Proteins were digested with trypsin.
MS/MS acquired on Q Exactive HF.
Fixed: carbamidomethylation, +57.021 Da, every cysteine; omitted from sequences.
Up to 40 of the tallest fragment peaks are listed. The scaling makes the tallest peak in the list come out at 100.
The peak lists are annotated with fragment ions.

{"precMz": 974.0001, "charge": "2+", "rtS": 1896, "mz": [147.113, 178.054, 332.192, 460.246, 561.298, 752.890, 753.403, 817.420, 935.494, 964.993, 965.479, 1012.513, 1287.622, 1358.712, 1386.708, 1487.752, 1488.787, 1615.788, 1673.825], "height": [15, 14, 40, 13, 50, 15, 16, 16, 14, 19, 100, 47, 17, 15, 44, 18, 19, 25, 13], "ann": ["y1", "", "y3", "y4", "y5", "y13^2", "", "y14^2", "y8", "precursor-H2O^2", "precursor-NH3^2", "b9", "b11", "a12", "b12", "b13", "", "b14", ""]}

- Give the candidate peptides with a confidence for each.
  ALEEGQRVEFQVTQGQK (confident)